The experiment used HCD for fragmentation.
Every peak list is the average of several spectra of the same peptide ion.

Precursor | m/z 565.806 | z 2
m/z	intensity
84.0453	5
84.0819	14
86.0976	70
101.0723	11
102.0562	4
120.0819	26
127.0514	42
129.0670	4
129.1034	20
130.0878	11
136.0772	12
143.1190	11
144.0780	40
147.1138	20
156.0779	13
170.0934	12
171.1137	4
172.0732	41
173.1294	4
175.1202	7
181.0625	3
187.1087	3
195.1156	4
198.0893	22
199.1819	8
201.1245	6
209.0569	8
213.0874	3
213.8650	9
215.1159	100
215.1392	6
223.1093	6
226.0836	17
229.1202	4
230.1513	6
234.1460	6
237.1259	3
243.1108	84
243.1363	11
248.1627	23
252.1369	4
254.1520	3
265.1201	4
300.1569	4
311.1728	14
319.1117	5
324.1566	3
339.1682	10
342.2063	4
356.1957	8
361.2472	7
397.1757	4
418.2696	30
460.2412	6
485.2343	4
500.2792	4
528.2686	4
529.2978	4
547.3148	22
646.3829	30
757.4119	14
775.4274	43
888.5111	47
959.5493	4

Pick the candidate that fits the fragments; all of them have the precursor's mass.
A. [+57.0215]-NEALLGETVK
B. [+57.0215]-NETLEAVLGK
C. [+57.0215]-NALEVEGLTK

Candidate C. Counting the matched b and y ions gives 5 for A, 3 for B and 13 for C.

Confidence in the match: 0.99
Marked peaks: immonium E-H2O = 84.05; immonium K-NH3 = 84.08; immonium L/I = 86.10; immonium E = 102.06; y1-H2O+ = 129.10; y1-NH3+ = 130.09; internal GL-CO = 143.12; a1+ = 144.08; y1+ = 147.11; internal GL = 171.11; b1+ = 172.07; internal EV-CO = 201.12; a2+ = 215.12; internal LT = 215.14; b2-NH3+ = 226.08; internal EV = 229.12; y2-H2O+ = 230.15; b2+ = 243.11; internal LE = 243.14; y2+ = 248.16; internal EGL = 300.16; b3-NH3+ = 339.17; internal LEV = 342.21; b3+ = 356.20; y3+ = 361.25; y4+ = 418.27; b4+ = 485.23; y5-H2O+ = 529.30; y5+ = 547.31; y6+ = 646.38; y7-H2O+ = 757.41; y7+ = 775.43; y8+ = 888.51; y9+ = 959.55